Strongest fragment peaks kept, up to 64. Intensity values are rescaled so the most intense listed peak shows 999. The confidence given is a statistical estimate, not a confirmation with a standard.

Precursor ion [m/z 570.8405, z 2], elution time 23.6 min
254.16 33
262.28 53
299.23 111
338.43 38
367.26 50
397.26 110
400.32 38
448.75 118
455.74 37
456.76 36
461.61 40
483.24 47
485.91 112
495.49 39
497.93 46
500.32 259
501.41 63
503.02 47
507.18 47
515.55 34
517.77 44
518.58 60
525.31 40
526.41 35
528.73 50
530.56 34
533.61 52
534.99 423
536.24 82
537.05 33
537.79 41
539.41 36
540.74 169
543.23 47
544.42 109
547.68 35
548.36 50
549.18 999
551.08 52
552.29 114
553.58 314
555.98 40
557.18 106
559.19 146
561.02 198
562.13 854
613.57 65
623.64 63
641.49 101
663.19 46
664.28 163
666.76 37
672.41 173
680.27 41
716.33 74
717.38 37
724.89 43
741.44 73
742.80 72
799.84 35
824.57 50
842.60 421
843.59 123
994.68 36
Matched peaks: 500.32: y4, 741.44: y6, 842.60: y7, 485.91: y8 2+, 299.23: b2, 400.32: b3, 641.49: b5, 994.68: b8, 824.57: y7-H2O, 562.13: p-H2O 2+, 501.41: y4 M+1, 843.59: y7 M+1
Peptide call: [Carbamidomethyl]-LKTQLPQQK (0.50) or LK[Carbamidomethyl]TQLPQQK (0.30) or something unlisted (0.20)
Positional isomers that this scan does not fully resolve.

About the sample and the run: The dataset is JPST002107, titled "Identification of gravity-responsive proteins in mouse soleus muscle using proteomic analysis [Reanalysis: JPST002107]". The sample derives from Mus musculus. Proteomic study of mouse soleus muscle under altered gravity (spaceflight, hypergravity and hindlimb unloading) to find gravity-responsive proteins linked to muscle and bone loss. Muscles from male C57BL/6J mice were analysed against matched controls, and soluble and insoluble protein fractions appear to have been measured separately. Enzyme used for proteolysis: trypsin. Mass spectrometer LTQ Orbitrap Elite, fragmentation CID. Fragment m/z values are accurate only to about 0.5.